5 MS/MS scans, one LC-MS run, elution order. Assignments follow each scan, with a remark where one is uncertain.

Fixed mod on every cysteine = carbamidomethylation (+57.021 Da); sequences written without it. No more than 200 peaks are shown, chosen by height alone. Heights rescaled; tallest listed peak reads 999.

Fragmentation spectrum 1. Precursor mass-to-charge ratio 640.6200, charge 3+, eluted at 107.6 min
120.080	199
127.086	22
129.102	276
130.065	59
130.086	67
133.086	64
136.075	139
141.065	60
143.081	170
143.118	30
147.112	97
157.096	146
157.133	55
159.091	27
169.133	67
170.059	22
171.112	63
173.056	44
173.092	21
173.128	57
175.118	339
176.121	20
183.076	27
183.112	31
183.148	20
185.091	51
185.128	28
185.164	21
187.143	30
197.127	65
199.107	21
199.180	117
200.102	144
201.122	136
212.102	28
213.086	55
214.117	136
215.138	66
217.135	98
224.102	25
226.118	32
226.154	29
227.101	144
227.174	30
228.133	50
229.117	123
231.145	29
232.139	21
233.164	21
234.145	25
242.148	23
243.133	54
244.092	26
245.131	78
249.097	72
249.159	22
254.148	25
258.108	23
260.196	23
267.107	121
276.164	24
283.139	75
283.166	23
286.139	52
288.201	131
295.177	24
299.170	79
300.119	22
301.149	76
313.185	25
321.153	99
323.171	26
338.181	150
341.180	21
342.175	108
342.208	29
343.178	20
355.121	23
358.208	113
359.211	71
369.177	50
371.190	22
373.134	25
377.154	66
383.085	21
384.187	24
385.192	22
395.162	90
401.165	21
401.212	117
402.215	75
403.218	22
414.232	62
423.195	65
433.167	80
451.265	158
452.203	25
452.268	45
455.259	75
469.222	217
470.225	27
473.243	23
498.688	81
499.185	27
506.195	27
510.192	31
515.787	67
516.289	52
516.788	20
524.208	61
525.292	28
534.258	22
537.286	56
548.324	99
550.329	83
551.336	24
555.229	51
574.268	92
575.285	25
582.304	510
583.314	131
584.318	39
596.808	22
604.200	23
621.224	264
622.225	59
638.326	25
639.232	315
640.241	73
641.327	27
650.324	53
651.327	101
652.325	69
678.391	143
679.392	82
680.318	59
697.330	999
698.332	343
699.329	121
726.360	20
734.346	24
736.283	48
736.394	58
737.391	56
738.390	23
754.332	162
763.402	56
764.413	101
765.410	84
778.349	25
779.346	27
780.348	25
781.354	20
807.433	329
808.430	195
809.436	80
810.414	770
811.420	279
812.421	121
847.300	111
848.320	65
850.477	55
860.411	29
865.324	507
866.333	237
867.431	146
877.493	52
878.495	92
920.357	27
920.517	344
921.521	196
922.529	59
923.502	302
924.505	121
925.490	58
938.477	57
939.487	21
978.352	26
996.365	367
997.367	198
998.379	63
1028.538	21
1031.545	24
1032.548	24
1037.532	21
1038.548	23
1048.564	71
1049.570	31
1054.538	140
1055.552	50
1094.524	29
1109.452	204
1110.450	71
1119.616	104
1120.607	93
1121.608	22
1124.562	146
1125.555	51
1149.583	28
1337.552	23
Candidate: EHQEDPEMLIDLMYR as its M+1 isotope
ID confidence: 90%
Bond coverage: 12 of 14; Stretches of unproven order: E1-H2, D5-P6
Annotation: [(136.075, "Y immonium"), (175.118, "y1"), (176.121, "y1 isotope"), (185.091, "int(DP-CO)"), (199.107, "int(PE-CO)"), (199.180, "int(LI-CO)"), (201.122, "int(ID-CO)"), (213.086, "int(DP)"), (217.135, "int(ML-CO)"), (227.101, "int(PE)"), (227.174, "int(LI)"), (229.117, "int(ID)"), (245.131, "int(ML)"), (249.097, "b2-H2O"), (258.108, "int(QE)"), (267.107, "b2"), (283.139, "y4-NH3 2+"), (321.153, "y2-NH3"), (338.181, "y2"), (355.121, "int(QED-H2O)"), (373.134, "int(QED)"), (377.154, "b3-H2O"), (395.162, "b3"), (433.167, "b7 2+"), (469.222, "y3"), (470.225, "y3 isotope"), (473.243, "int(MLID)"), (498.688, "b8 2+"), (499.185, "b8 2+ isotope"), (506.195, "b4-H2O"), (510.192, "int(HQED)"), (524.208, "b4"), (555.229, "b9 2+"), (582.304, "y4"), (621.224, "b5-H2O"), (622.225, "b5-H2O isotope"), (697.330, "y5"), (698.332, "y5 isotope"), (699.329, "y5 2nd isotope"), (736.283, "b6"), (810.414, "y6"), (811.420, "y6 isotope"), (812.421, "y6 2nd isotope"), (865.324, "b7"), (866.333, "b7 isotope"), (923.502, "y7"), (924.505, "y7 isotope"), (978.352, "b8-H2O"), (996.365, "b8"), (997.367, "b8 isotope"), (998.379, "b8 2nd isotope"), (1054.538, "y8"), (1109.452, "b9"), (1110.450, "b9 isotope"), (1337.552, "b11")]

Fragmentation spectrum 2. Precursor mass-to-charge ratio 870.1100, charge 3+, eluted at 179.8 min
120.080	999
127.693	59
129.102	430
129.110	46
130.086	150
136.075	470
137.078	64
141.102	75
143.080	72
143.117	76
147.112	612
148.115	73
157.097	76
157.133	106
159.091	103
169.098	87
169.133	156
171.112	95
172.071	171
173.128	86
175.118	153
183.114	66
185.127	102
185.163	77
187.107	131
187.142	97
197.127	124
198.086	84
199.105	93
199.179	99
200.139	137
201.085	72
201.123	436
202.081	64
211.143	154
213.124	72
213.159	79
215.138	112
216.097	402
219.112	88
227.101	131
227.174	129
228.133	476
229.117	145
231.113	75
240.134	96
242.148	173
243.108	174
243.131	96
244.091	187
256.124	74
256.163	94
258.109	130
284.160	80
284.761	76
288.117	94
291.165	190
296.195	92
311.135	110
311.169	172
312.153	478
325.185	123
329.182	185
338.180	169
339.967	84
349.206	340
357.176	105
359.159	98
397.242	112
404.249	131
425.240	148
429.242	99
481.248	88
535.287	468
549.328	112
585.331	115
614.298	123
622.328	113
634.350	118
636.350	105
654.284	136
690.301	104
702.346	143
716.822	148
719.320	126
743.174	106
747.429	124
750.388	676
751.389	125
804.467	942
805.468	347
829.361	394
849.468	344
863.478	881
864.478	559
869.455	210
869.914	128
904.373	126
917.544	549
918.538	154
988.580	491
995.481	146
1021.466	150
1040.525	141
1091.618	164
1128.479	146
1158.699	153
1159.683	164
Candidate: TNLYQDDAVTGEAAGLALGLVMLGSK as its M+1 isotope
ID confidence: 75%
Also possible: TNLYQ(+0.98)DDAVTGEAAGLALGLVMLGSK (15%)
The 1 Da shift has two readings: isotope or deamidation.
Annotation (first sequence): [(129.102, "y1-H2O"), (130.086, "y1-NH3"), (136.075, "Y immonium"), (137.078, "Y immonium isotope"), (147.112, "y1"), (148.115, "y1 isotope"), (198.086, "b2-H2O"), (216.097, "b2"), (242.148, "int(AGL)"), (258.109, "int(GEA)"), (288.117, "int(TGE)"), (291.165, "y3"), (311.169, "b3-H2O"), (312.153, "b3-NH3"), (329.182, "b3"), (404.249, "y4"), (535.287, "y5"), (634.350, "y6"), (747.429, "y7"), (804.467, "y8"), (805.468, "y8 isotope"), (904.373, "b8-NH3"), (917.544, "y9"), (988.580, "y10"), (1158.699, "y12")]

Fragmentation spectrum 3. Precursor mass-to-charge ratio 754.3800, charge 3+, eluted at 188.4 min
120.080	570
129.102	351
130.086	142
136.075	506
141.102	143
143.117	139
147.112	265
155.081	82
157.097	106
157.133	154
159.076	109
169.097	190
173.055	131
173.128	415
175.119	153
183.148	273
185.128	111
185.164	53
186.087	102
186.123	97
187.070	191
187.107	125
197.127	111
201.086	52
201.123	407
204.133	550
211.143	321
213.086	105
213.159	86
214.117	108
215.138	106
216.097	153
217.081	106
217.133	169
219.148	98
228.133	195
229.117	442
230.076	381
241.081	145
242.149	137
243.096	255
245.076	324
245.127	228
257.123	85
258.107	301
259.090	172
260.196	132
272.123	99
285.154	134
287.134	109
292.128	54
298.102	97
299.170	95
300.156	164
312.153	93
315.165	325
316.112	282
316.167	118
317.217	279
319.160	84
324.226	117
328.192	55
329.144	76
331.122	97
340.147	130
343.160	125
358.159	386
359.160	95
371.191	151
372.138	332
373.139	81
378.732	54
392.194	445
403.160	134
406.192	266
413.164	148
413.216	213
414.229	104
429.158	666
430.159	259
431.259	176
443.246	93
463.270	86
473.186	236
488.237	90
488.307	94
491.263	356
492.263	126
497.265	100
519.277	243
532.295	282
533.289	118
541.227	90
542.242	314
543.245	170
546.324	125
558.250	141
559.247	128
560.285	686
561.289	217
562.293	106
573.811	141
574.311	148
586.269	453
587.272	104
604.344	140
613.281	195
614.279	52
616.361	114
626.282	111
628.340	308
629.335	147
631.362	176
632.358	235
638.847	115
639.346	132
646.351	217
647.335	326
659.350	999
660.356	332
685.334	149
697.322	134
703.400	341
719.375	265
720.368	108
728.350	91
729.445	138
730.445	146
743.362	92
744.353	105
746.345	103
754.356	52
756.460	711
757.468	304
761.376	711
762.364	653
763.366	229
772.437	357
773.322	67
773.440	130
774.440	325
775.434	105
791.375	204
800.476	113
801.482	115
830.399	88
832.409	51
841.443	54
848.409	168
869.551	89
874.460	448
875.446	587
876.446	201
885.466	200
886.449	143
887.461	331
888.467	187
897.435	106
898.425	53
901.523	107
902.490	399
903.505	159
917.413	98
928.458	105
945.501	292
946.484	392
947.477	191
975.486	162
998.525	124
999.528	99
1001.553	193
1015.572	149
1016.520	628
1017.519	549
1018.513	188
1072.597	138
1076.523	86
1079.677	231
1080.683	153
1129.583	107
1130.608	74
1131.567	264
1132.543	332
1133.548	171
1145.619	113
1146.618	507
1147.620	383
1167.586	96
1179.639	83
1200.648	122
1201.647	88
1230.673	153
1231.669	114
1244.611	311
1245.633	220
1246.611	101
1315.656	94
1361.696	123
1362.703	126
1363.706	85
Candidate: PAPFFVLDEIDAALDN(+0.98)TNIGK
ID confidence: 85%
Also possible: PAPFFVLDEIDAALDNTN(+0.98)IGK (5%); PAPFFVLDEIDAALDNTNIGK as its M+1 isotope (5%)
Bond coverage: 17 of 20; Stretches of unproven order: P1-A2, P3-F4, N16-T17
Annotation (first sequence): [(120.080, "F immonium"), (129.102, "y1-H2O"), (130.086, "y1-NH3"), (141.102, "a2"), (147.112, "y1"), (169.097, "b2"), (186.123, "y2-H2O"), (187.107, "y2-NH3"), (204.133, "y2"), (258.107, "int(DAA)"), (285.154, "int(NIG)"), (300.156, "int(IDA)"), (315.165, "y6-H2O 2+"), (316.167, "int(APF)"), (317.217, "y3"), (331.122, "int(N(+0.98)TN)"), (340.147, "int(LDE-H2O)"), (358.159, "int(LDE)"), (359.160, "int(LDE) isotope"), (371.191, "int(IDAA)"), (392.194, "int(PFF)"), (413.216, "b4"), (414.229, "y4-NH3"), (431.259, "y4"), (473.186, "int(DEID)"), (491.263, "int(PFFV)"), (492.263, "int(PFFV) isotope"), (560.285, "b5"), (561.289, "b5 isotope"), (562.293, "b5 2nd isotope"), (604.344, "int(PFFVL)"), (631.362, "a6"), (647.335, "y6"), (659.350, "b6"), (660.356, "b6 isotope"), (719.375, "int(PFFVLD)"), (744.353, "y7-H2O"), (762.364, "y7"), (763.366, "y7 isotope"), (772.437, "b7"), (773.440, "b7 isotope"), (875.446, "y8"), (876.446, "y8 isotope"), (887.461, "b8"), (888.467, "b8 isotope"), (928.458, "y9-H2O"), (946.484, "y9"), (1016.520, "b9"), (1017.519, "b9 isotope"), (1129.583, "b10"), (1132.543, "y11"), (1133.548, "y11 isotope"), (1244.611, "b11"), (1245.633, "y12"), (1315.656, "b12")]

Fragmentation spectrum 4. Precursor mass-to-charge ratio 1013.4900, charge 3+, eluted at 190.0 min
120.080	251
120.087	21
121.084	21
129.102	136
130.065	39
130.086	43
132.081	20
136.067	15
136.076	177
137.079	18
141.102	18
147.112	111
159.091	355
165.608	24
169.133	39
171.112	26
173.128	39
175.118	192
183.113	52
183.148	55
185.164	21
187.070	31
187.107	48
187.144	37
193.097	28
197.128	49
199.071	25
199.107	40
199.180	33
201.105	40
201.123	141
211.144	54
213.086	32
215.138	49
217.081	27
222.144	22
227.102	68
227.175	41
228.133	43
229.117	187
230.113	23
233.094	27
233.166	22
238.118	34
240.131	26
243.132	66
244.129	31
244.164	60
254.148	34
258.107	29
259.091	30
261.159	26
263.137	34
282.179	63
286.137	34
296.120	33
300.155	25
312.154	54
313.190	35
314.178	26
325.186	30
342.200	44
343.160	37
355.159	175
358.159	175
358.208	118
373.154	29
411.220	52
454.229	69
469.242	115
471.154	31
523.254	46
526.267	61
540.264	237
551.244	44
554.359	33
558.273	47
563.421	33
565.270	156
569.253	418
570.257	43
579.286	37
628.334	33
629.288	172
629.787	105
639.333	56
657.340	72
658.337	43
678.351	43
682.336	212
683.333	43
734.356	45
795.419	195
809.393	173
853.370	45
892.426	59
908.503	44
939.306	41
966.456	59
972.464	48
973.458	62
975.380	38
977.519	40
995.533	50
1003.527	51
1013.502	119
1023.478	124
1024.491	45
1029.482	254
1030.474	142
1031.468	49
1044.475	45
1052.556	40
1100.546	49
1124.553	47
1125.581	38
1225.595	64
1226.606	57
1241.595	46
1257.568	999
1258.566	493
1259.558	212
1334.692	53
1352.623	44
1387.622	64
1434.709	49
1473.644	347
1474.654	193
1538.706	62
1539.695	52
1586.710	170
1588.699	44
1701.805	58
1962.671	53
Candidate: VEEVSLPEQVDIIISEPMGYMLFNER as its M+1 isotope
ID confidence: 60%
Also possible: VEEVSLPEQ(+0.98)VDIIISEPMGYMLFNER (30%)
The 1 Da shift has two readings: isotope or deamidation.
Annotation (first sequence): [(120.080, "F immonium"), (121.084, "F immonium isotope"), (136.076, "Y immonium"), (137.079, "Y immonium isotope"), (175.118, "y1"), (183.148, "int(LP-CO)"), (187.107, "int(VS)"), (199.071, "int(SE-H2O)"), (199.107, "int(PE-CO)"), (199.180, "int(II-CO)"), (201.123, "a2"), (211.144, "int(LP)"), (217.081, "int(SE)"), (227.102, "int(PE)"), (227.175, "int(II)"), (228.133, "int(QV)"), (229.117, "b2"), (230.113, "int(EQ-CO)"), (233.166, "int(LF-CO)"), (258.107, "int(EQ)"), (259.091, "int(EE)"), (261.159, "int(LF)"), (342.200, "int(DII)"), (343.160, "int(QVD)"), (355.159, "int(PEQ)"), (358.159, "b3"), (454.229, "int(PEQV)"), (565.270, "y4"), (569.253, "int(PEQVD)"), (570.257, "int(PEQVD) isotope"), (629.288, "y10 2+"), (629.787, "y10 2+ isotope"), (639.333, "b6-H2O"), (657.340, "b6"), (658.337, "b6 isotope"), (678.351, "y5"), (682.336, "int(PEQVDI)"), (683.333, "int(PEQVDI) isotope"), (809.393, "y6"), (972.464, "y7"), (1029.482, "y8"), (1225.595, "b11"), (1226.606, "b11 isotope"), (1257.568, "y10"), (1258.566, "y10 isotope"), (1259.558, "y10 2nd isotope"), (1473.644, "y12"), (1474.654, "y12 isotope")]

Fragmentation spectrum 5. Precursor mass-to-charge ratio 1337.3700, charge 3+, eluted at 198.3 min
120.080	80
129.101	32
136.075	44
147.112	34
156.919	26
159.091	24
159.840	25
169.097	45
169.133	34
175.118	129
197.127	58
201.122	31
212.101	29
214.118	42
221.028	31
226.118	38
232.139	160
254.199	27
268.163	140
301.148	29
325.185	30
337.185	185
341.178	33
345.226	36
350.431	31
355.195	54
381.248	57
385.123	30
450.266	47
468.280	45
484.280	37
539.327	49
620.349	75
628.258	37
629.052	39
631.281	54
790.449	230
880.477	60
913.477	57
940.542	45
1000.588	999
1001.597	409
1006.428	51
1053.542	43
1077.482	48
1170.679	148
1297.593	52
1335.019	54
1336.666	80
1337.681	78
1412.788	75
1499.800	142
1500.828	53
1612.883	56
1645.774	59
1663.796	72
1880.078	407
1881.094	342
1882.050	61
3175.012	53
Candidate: SAQDDIFTQAVNMAGLPAVSIPVALSNQGLPIGLQFIGR as its M+1 isotope
ID confidence: 60%
Also possible: SAQDDIFTQAVN(+0.98)MAGLPAVSIPVALSNQGLPIGLQFIGR (30%)
The 1 Da shift has two readings: isotope or deamidation.
Annotation (first sequence): [(120.080, "F immonium"), (169.097, "int(PA)"), (169.133, "int(PV-CO)"), (175.118, "y1"), (197.127, "int(PV)"), (201.122, "int(SI)"), (214.118, "int(VN)"), (232.139, "y2"), (268.163, "int(GLP)"), (301.148, "int(TQA)"), (345.226, "y3"), (355.195, "int(PAVS)"), (381.248, "int(LPAV)"), (468.280, "int(PAVSI)"), (620.349, "y5"), (790.449, "y7"), (940.542, "y18 2+"), (1000.588, "y9"), (1001.597, "y9 isotope"), (1006.428, "b9"), (1077.482, "b10"), (1170.679, "y11"), (1412.788, "y13"), (1499.800, "y14"), (1612.883, "y15"), (1645.774, "b16-NH3"), (1880.078, "y18"), (1881.094, "y18 isotope")]

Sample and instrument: Organism of origin: Homo sapiens. Sample details: run type: fraction series; strain: HEK293; material: cells; dose: 1 mg peptide; fraction: 01. Digestion enzyme: trypsin. Fragmented by HCD.